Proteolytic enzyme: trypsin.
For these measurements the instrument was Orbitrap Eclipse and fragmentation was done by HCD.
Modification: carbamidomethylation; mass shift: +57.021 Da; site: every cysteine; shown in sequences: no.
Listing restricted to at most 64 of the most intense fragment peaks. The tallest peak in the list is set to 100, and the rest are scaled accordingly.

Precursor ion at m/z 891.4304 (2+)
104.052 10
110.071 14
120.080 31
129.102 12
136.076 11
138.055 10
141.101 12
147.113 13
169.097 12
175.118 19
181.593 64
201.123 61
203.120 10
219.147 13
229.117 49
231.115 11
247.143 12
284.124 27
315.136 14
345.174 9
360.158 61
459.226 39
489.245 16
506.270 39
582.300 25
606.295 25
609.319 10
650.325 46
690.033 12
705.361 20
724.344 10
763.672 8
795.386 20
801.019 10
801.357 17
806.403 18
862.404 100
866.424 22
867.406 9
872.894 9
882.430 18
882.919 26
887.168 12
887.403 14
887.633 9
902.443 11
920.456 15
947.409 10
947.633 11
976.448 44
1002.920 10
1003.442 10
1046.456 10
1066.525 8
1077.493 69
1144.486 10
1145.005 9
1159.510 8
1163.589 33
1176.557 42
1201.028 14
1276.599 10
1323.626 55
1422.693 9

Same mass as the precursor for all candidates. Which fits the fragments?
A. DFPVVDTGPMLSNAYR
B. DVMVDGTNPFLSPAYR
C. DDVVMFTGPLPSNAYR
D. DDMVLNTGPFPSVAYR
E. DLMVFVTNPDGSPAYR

The peptide is DLMVFVTNPDGSPAYR (E). Number of matched b and y ions: 5 for A, 3 for B, 1 for C, 1 for D and 17 for E.

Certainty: 0.99
Fragment assignments: y1 +R 175.118; y4 +PAY 506.270; y6 +GS 650.325; y8 +PD 862.404; y9 +N 976.448; y10 +T 1077.493; y11 +V 1176.557; y12 +F 1323.626; y13 +V 1422.693; b2 +DL 229.117; b3 +M 360.158; b4 +V 459.226; b5 +F 606.295; b6 +V 705.361; b7 +T 806.403; b8 +N 920.456; b12 1276.599; y4-17 489.245; b8-18 902.443; a2 201.123; precursor-18^2 882.430; precursor-17^2 882.919; internal PA-28 141.101; internal PA 169.097; internal MV-28 203.120; internal VF-28 219.147; internal MV 231.115; internal VF 247.143; imm(M) 104.052; imm(F) 120.080; imm(Y) 136.076